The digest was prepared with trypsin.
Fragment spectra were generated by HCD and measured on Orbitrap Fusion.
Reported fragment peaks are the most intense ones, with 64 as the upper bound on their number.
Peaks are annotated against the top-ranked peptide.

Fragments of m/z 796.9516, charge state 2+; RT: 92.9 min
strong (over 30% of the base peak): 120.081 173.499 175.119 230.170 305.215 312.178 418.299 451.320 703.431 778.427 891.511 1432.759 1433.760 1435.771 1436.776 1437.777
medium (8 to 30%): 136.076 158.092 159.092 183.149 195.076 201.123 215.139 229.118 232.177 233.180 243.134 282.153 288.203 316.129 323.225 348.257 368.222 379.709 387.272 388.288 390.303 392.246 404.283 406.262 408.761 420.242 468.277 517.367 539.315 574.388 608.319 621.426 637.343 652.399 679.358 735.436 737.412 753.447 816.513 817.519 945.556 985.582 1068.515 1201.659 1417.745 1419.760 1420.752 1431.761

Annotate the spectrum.
y(1)-NH3	158.092
imm(W)	159.092
y(1)	175.119
y(2)	288.203
cleaved tag	305.215
y(3)	387.272
b(1)	392.246
b(3)	608.319
b(4)	679.358
b(5)	778.427
b(6)	891.511
y(8)	985.582
y(10)	1201.659

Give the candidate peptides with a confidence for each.
[TMTpro]-SSEAVIWEVLR
P(correct): 0.99
Apparently also in the isolation window: [TMTpro]-IVGELEQM[Oxidation]VSEDVPLDHR, 3+, precursor 796.08. Ions: y(2) 312.178, b(2) 517.367, b(3) 574.388, y(5) 637.343, b(4) 703.431, b(5) 816.513, b(6) 945.556